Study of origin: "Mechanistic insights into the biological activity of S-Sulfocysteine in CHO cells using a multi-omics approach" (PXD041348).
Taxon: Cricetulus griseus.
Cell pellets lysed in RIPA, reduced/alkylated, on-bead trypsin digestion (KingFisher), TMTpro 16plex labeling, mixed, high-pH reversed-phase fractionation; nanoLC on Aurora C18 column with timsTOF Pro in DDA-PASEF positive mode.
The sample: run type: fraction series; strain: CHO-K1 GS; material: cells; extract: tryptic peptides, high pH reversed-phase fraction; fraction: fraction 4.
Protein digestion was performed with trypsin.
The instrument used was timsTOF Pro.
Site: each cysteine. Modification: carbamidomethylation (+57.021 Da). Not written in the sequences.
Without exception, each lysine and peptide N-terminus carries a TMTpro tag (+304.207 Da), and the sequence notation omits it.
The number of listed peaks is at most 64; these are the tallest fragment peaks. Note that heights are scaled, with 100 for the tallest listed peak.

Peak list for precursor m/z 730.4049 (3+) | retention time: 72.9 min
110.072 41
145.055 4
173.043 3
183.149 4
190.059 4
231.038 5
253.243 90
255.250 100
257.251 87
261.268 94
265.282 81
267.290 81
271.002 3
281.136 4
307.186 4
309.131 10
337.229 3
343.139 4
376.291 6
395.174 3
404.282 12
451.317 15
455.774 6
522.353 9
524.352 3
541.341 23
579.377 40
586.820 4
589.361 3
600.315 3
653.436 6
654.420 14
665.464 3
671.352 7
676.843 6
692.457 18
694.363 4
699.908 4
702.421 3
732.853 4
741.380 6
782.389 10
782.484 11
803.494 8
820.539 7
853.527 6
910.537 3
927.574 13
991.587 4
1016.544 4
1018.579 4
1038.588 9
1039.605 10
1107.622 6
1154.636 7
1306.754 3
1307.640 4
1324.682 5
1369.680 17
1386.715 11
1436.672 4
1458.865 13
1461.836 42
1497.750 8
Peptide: VHIQAGQCGNQIGAK
Estimated probability: 50%
Close rivals: VHLQAGQCGNQIGAK [50%]
Fragment annotation for the first candidate:
110.072 41 H immonium
145.055 4 ?
173.043 3 ?
183.149 4 ?
190.059 4 ?
231.038 5 ?
253.243 90 ?
255.250 100 ?
257.251 87 ?
261.268 94 ?
265.282 81 ?
267.290 81 ?
271.002 3 ?
281.136 4 ?
307.186 4 ?
309.131 10 ?
337.229 3 ?
343.139 4 ?
376.291 6 a1
395.174 3 ?
404.282 12 b1
451.317 15 y1
455.774 6 b6++
522.353 9 y2
524.352 3 ?
541.341 23 b2
579.377 40 y3
586.820 4 ?
589.361 3 ?
600.315 3 ?
653.436 6 ?
654.420 14 b3
665.464 3 ?
671.352 7 ?
676.843 6 b10-NH3++
692.457 18 y4
694.363 4 ?
699.908 4 ?
702.421 3 ?
732.853 4 ?
741.380 6 ?
782.389 10 ?
782.484 11 b4
803.494 8 y5-NH3
820.539 7 ?
853.527 6 b5
910.537 3 b6
927.574 13 ?
991.587 4 y7
1016.544 4 ?
1018.579 4 ?
1038.588 9 b7
1039.605 10 ?
1107.622 6 ?
1154.636 7 ?
1306.754 3 ?
1307.640 4 ?
1324.682 5 ?
1369.680 17 b10
1386.715 11 ?
1436.672 4 ?
1458.865 13 ?
1461.836 42 ?
1497.750 8 b11